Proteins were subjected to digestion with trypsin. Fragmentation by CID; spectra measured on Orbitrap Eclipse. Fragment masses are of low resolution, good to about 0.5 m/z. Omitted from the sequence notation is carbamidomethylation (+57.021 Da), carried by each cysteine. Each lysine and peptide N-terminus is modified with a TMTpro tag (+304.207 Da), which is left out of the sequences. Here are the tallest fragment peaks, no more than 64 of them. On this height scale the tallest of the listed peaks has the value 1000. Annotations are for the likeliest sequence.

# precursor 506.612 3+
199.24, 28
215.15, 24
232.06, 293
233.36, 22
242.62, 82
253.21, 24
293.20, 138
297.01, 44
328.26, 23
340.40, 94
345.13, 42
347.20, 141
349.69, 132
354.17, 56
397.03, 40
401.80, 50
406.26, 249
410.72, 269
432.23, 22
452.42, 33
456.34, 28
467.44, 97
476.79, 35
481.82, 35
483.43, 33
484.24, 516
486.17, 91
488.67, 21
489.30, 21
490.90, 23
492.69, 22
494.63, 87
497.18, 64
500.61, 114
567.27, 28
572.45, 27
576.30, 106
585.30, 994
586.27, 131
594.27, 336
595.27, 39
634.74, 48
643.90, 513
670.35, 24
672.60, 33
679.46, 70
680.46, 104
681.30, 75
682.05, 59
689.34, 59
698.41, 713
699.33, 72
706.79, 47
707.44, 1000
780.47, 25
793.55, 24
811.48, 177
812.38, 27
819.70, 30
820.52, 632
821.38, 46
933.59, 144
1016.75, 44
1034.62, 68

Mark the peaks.
215.15	y2-NH3
232.06	y2
242.62	y4++
293.20	y5++
347.20	y3
349.69	y6++
401.80	b5-H2O++
406.26	y7++
410.72	b5++
467.44	b6++
484.24	y4
489.30	b2-H2O
500.61	p-H2O+++
567.27	y5-H2O
576.30	b3-H2O
585.30	y5
594.27	b3
595.27	b3 isotope
643.90	b9++
672.60	b10++
679.46	a4
698.41	y6
699.33	y6 isotope
707.44	b4
811.48	y7
812.38	y7 isotope
820.52	b5
821.38	b5 isotope
933.59	b6
1034.62	b7

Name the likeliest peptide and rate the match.
1. SDSILLTHDGR	0.99

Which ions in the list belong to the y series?
y2, y3, y4, y5, y6 and y7.

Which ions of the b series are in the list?
b3, b4, b5, b6, b7, b9 and b10.

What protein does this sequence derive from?
Serine/threonine-protein kinase PAK 4 (PAK4, O96013), residues 443 to 453.